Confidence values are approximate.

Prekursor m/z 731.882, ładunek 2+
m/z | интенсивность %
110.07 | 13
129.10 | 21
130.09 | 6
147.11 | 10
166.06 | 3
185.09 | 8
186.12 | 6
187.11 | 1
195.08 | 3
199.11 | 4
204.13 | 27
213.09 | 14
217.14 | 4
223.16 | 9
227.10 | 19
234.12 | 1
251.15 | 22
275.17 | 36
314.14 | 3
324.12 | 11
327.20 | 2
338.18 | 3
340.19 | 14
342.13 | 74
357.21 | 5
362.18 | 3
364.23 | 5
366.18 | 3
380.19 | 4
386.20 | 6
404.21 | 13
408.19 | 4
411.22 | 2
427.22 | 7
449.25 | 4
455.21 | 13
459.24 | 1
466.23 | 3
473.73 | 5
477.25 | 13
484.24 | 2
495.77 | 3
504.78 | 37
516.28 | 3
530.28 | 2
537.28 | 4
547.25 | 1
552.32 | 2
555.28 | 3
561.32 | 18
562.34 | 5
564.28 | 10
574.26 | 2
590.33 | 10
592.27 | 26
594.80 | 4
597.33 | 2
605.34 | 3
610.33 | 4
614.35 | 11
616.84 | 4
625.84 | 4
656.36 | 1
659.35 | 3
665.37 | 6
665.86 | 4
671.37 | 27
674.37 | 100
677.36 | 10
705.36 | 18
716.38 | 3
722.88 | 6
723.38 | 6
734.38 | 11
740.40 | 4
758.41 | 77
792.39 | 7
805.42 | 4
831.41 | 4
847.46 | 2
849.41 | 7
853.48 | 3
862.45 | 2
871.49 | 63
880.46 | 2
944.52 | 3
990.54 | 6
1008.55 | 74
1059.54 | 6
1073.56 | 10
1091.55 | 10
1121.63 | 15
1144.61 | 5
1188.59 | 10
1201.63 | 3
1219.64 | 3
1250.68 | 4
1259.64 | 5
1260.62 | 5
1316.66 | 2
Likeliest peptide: DPEIHLSGPLEAGK, 0.99
PTMs: none
Chemical formula: C64H103N17O22
Calculated monoisotopic mass: 1461.7464 Da
Order not fixed by the main ion series: none
Peaks accounted for:
imm(H): 110.07
y1-H2O: 129.10
y1-NH3: 130.09
y1: 147.11
a2: 185.09
y2-H2O: 186.12
y2-NH3: 187.11
b2-H2O: 195.08
internal PE-CO: 199.11
y2: 204.13
b2: 213.09
internal IH-CO: 223.16
internal PE: 227.10
internal IH: 251.15
y3: 275.17
a3: 314.14
b3-H2O: 324.12
internal HLS: 338.18
internal PEI: 340.19
b3: 342.13
internal EIH-H2O: 362.18
internal IHL: 364.23
internal EIH: 380.19
y4-H2O: 386.20
y4: 404.21
internal PLEA: 411.22
a4: 427.22
b4: 455.21
b9^2+: 473.73
internal PEIH: 477.25
y10-H2O^2+: 495.77
y10^2+: 504.78
b10^2+: 530.28
y11-H2O^2+: 552.32
y11^2+: 561.32
a5: 564.28
b5-H2O: 574.26
internal PEIHL: 590.33
b5: 592.27
b11^2+: 594.80
y6-NH3: 597.33
y6: 614.35
y12-H2O^2+: 616.84
y12^2+: 625.84
y13-H2O^2+: 665.37
y13-NH3^2+: 665.86
y7: 671.37
y13^2+: 674.37
a6: 677.36
b6: 705.36
p-H2O^2+: 722.88
p-H2O^2+ iso1: 723.38
y8-H2O: 740.40
y8: 758.41
b7: 792.39
b8: 849.41
y9-H2O: 853.48
y9: 871.49
y10-H2O: 990.54
y10: 1008.55
b10: 1059.54
y11: 1121.63
b11: 1188.59
y12: 1250.68
b12: 1259.64
b13: 1316.66

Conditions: Biological source: Homo sapiens. Proteins were cut into peptides with trypsin. These are HCD spectra.